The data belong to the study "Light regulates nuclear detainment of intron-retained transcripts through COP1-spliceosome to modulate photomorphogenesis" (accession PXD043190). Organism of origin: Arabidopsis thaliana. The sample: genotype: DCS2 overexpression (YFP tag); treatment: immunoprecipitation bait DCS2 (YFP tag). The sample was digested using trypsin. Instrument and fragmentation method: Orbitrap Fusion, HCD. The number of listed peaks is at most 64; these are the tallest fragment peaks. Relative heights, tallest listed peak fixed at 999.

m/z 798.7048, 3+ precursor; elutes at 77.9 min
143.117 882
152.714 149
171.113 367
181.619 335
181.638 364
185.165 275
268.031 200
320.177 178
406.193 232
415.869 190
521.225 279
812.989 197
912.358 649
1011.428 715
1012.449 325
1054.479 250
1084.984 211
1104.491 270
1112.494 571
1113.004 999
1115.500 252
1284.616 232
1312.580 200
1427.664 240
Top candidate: AVGEDVIRNESNVVDFEDSGDK
Conf.: high, 90%
Mods: none
Theoretical neutral mass: 2393.0983 Da
Bonds covered: 6 of 21
Order not fixed by the main ion series: A1-V2, G3-N12, D15-E17, S19-K22
Marked peaks:
143.117 882 "a2+"
152.714 149 "?"
171.113 367 "b2+"
181.619 335 "?"
181.638 364 "?"
185.165 275 "?"
268.031 200 "?"
320.177 178 "?"
406.193 232 "y4+"
415.869 190 "?"
521.225 279 "y5+"
812.989 197 "?"
912.358 649 "y8+"
1011.428 715 "y9+"
1012.449 325 "?"
1054.479 250 "?"
1084.984 211 "?"
1104.491 270 "?"
1112.494 571 "y20++"
1113.004 999 "y20++ iso1"
1115.500 252 "b21-H2O++"
1284.616 232 "b12+"
1312.580 200 "?"
1427.664 240 "?"